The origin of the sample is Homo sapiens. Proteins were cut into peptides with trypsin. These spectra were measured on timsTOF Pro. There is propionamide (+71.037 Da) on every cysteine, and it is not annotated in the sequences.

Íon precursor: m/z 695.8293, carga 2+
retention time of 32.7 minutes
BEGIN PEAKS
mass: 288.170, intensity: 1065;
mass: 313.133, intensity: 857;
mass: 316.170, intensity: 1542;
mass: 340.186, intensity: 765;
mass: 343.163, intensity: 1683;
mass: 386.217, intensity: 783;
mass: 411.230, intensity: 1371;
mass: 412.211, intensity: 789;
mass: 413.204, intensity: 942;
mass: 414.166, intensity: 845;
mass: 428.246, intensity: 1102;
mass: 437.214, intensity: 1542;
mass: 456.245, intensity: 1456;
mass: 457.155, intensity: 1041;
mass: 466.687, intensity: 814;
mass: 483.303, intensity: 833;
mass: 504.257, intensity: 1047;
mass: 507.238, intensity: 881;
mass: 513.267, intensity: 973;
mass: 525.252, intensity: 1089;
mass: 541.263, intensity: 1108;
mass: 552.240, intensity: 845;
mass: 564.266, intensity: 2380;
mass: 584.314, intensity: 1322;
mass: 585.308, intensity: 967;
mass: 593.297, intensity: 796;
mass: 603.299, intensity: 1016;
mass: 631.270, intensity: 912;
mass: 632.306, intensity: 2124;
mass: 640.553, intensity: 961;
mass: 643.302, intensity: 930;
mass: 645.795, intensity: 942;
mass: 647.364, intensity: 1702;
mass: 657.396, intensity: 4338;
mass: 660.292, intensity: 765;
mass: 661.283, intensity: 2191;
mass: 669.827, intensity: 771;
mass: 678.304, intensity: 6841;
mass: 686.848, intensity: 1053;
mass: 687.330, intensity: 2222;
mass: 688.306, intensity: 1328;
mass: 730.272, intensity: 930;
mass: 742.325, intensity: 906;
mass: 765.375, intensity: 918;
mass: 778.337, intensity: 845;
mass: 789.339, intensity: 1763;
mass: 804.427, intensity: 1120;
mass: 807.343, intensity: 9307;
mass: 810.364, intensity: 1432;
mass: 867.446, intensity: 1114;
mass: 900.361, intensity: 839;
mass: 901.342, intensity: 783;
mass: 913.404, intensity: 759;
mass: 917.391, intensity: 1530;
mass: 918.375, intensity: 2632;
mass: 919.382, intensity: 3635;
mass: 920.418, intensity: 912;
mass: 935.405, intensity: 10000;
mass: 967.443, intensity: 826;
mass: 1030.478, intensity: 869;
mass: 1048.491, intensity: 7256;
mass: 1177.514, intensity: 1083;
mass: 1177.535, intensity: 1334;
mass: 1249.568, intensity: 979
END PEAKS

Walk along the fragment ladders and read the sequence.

The precursor appears at m/z 695.8293 with charge 2+; its neutral mass is 1389.644 Da.

y-ion series, C-terminus onward, starting at 19.018 (water plus a proton):
y 507.238: +488.220 = a stretch that the mass alone does not identify
y 564.266: +57.028 = G
y 678.304: +114.038 = N
y 807.343: +129.039 = E
y 935.405: +128.062 = Q
y 1048.491: +113.086 = L/I
y 1177.535: +129.044 = E
How far from the last y ion to MH+? 213.12 = a gap that fits G + R, or N + V (order open)

b ions in order from the N-terminus, measured from a proton (1.007):
b 343.163: +342.156 = a stretch that the mass alone does not identify
b 456.245: +113.082 = L/I
b 584.314: +128.069 = Q

These steps get as far as {213.12}ELQENG{488.220}, leaving the gaps open. L stands for leucine or isoleucine, which have the same mass.

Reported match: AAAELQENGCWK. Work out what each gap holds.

AAA weighs 213.111, for the gap of 213.12.
C[+71.0371]WK weighs 488.221, for the gap of 488.220.
Whole peptide: calculated 1389.635 Da, measured 1389.644.

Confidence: secure
Explained peaks: 316.17 -> y2-NH3 | 343.16 -> b4 | 456.25 -> b5 | 507.24 -> y3 | 564.27 -> y4 | 584.31 -> b6 | 661.28 -> y5-NH3 | 678.30 -> y5 | 789.34 -> y6-H2O | 807.34 -> y6 | 810.36 -> b8-NH3 | 917.39 -> y7-H2O | 918.38 -> y7-NH3 | 935.41 -> y7 | 1030.48 -> y8-H2O | 1048.49 -> y8 | 1177.54 -> y9